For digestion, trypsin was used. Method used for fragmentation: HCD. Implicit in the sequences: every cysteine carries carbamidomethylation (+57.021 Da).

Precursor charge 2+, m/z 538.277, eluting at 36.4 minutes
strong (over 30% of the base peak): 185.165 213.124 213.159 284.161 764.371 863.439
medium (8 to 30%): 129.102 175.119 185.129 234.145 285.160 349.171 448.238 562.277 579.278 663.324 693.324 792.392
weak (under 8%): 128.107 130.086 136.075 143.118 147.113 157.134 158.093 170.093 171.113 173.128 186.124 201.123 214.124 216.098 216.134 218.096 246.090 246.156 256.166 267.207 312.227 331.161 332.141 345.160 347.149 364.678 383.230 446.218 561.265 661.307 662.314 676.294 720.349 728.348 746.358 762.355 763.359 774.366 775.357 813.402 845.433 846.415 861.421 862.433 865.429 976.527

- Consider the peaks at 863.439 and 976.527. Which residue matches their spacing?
  The distance between the peaks is 113.088, which fits the residue mass of leucine or isoleucine (L/I), 113.084.

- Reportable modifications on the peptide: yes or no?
  Yes, the peptide is modified: acetylation on the N-terminus.

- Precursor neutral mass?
  Subtract 1.00728 from the m/z and multiply the result by 2: 1074.539 Da.

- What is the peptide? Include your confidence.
  [Acetyl]-GLAVNMVDSK
Conf.: 99%
Other contenders: none close

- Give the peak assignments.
  147.113 = y1; 234.145 = y2; 349.171 = y3; 448.238 = y4; 579.278 = y5; 693.324 = y6; 792.392 = y7; 863.439 = y8; 976.527 = y9; 213.124 = b2; 284.161 = b3; 383.230 = b4; 129.102 = y1-H2O; 130.086 = y1-NH3; 216.134 = y2-H2O; 331.161 = y3-H2O; 332.141 = y3-NH3; 561.265 = y5-H2O; 676.294 = y6-NH3; 775.357 = y7-NH3; 846.415 = y8-NH3; 185.129 = a2; 256.166 = a3; 143.118 = internal-AV-CO; 171.113 = internal-AV; 218.096 = internal-NM-CO; 246.090 = internal-NM; 345.160 = internal-VNM

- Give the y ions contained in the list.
  y1, y2, y3, y4, y5, y6, y7, y8 and y9.

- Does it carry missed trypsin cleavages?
  None.